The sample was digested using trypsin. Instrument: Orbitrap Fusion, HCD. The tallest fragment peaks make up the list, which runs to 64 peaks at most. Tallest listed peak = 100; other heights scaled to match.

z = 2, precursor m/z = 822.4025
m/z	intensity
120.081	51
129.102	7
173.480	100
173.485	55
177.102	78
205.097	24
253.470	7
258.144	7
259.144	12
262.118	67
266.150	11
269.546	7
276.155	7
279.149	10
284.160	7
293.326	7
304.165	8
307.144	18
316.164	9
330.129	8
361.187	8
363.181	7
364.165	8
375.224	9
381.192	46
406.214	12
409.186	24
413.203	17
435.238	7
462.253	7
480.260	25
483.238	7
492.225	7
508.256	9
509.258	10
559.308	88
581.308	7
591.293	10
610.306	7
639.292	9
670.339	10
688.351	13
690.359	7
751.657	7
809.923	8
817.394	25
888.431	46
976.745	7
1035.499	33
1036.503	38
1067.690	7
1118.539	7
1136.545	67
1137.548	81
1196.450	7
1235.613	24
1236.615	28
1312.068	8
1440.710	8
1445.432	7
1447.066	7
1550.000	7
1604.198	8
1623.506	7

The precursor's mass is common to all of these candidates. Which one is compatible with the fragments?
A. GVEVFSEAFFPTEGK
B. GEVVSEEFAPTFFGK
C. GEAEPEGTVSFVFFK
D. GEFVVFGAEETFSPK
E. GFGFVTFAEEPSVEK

GFGFVTFAEEPSVEK, listed as E.

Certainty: high
Matched peaks: 120.081: immonium F, 129.102: y1-H2O, 177.102: a2, 205.097: b2, 258.144: y2-H2O, 262.118: b3, 266.150: PSV-H2O internal, 276.155: y2, 284.160: PSV internal, 304.165: GFV internal, 330.129: AEE internal, 375.224: y3, 381.192: a4, 409.186: b4, 413.203: EPSV internal, 462.253: y4, 480.260: a5, 508.256: b5, 559.308: y5, 591.293: b6-H2O, 670.339: y6-H2O, 688.351: y6, 817.394: y7, 888.431: y8, 1035.499: y9, 1036.503: y9 iso1, 1118.539: y10-H2O, 1136.545: y10, 1137.548: y10 iso1, 1235.613: y11, 1236.615: y11 iso1